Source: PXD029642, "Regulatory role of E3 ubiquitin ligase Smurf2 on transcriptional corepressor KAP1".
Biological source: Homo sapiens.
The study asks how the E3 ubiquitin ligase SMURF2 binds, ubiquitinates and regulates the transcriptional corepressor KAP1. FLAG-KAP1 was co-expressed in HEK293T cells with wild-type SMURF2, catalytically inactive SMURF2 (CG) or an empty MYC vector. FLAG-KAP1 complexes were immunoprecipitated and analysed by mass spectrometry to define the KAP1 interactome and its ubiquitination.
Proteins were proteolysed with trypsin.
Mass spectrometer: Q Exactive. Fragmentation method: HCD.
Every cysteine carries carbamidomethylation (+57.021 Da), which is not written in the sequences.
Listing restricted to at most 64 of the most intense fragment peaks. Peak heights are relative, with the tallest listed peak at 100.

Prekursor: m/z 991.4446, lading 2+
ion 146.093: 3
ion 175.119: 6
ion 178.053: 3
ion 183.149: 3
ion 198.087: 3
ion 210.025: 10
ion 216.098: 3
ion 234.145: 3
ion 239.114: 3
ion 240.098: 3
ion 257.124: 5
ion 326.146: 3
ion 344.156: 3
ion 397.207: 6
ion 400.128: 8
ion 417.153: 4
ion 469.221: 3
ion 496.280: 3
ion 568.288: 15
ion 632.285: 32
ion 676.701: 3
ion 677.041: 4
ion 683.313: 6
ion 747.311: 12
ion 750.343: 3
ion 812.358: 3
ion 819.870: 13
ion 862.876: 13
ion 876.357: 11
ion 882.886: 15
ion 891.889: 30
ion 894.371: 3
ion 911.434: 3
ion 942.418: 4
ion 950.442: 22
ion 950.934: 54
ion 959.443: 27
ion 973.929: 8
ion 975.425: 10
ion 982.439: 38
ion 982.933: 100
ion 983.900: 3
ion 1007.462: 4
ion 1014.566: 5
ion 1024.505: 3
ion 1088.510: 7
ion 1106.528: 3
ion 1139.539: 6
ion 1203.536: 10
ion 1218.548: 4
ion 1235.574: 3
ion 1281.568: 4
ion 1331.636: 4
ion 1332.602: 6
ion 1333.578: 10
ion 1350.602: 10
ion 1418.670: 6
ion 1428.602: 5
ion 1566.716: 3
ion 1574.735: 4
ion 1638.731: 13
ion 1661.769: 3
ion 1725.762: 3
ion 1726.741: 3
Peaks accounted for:
m/z 982.933: precursor-NH3^2+
m/z 982.439: precursor-H2O^2+
m/z 632.285: y4
m/z 959.443: precursor-CH4SO^2+
m/z 568.288: y4-CH4SO
m/z 747.311: y5
m/z 876.357: y6
m/z 1203.536: y9
m/z 1333.578: b11-NH3
m/z 975.425: y7
m/z 1350.602: b11
m/z 400.128: b3-NH3
m/z 1088.510: y8
m/z 175.119: y1
m/z 1332.602: b11-H2O
m/z 683.313: y5-CH4SO
m/z 1418.670: y11
m/z 1139.539: y9-CH4SO
m/z 257.124: b2
m/z 417.153: b3
m/z 1331.636: y10
m/z 1007.462: b8
m/z 1218.548: b10-NH3
m/z 240.098: b2-NH3
m/z 1725.762: y13
m/z 469.221: y3
m/z 1106.528: b9
m/z 894.371: b7
m/z 1235.574: b10
m/z 812.358: y6-CH4SO
m/z 1024.505: y8-CH4SO
m/z 239.114: b2-H2O
m/z 1661.769: y13-CH4SO
Hits:
  QQCFSKDIVEN(deam)YFM(ox)R [99%]
Chemical formula: C86H128N22O28S2
Precursor error: +1.8 ppm
Intensity explained: 59%
Bonds covered: 12 of 14
Source protein: Transcription intermediary factor 1-beta (TRIM28, Q13263)
Residues: 122-136
Organism: Homo sapiens
Observed mass: 1980.875 Da